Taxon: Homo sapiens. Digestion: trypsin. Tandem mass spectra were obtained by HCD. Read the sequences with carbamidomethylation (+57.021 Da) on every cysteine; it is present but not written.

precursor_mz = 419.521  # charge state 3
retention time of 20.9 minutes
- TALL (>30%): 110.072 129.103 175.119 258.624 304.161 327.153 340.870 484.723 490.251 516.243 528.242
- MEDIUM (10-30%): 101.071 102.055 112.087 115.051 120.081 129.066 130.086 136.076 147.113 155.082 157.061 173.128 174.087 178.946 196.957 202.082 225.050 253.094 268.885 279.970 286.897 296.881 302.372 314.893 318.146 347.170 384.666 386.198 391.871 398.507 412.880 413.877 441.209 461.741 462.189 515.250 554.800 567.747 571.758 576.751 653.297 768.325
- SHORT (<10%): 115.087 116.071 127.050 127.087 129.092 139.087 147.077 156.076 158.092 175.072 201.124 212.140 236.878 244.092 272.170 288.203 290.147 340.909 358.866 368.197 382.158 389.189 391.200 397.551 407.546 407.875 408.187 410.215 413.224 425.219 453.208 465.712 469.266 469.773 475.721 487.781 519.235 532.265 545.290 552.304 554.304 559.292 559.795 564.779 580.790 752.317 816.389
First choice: NSSSLDHPDER, 0.99
Modifications: none; Chemical formula: C49H77N17O22; Intensity explained: 42%; Backbone bonds with an ion: 9 of 10; Taxon: Homo sapiens; Precursor neutral mass: 1255.541 Da; Residues the ladder does not order: P8-D9
What each peak is:
mz,ion
175.119,y1
304.161,y2
516.243,y4
258.624,y4^2+
653.297,y5
327.153,y5^2+
768.325,y6
384.666,y6^2+
441.209,y7^2+
484.723,y8^2+
528.242,y9^2+
571.758,y10^2+
202.082,b2
158.092,y1-17
318.146,y5-18^2+
475.721,y8-18^2+
519.235,y9-18^2+
174.087,a2
453.208,internal-SLDH
102.055,Imm-E
110.072,Imm-H
112.087,Imm-R-17